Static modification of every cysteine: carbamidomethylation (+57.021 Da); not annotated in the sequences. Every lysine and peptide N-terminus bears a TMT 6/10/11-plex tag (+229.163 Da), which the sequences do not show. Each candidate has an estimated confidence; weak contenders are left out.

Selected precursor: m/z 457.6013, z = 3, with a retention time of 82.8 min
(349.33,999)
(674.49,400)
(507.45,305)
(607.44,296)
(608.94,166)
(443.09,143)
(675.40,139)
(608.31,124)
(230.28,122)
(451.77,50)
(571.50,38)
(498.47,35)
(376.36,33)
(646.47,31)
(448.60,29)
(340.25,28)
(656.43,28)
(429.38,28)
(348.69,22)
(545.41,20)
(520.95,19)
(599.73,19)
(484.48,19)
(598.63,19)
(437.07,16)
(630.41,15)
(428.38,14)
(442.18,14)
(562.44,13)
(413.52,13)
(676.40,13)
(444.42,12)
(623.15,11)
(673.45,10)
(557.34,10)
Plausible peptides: {"TITELGEK and a sodium ion in place of a proton (+21.982 Da), position not fixed by the fragments": 0.90}
Protein match: Dihydrolipoyllysine-residue succinyltransferase component of 2-oxoglutarate dehydrogenase complex, mitochondrial (DLST, P36957); Position in protein: 346-353; Organism: Homo sapiens; Precursor neutral mass: 1369.782 Da
Peaks accounted for:
| m/z | ion |
|---|---|
| 349.33 | y4^2 |
| 674.49 | b4 |
| 675.40 | b4 13C |
| 451.77 | p-18^3 |
| 498.47 | b7^2 |
| 376.36 | y1 |
| 340.25 | y4-18^2 |
| 656.43 | b4-18 |
| 545.41 | b3 |

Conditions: The origin of the sample is Homo sapiens. Proteolysis: trypsin. The measurements used Orbitrap Fusion Lumos as the mass spectrometer and CID for fragmentation. Fragment tolerance: 0.5 m/z.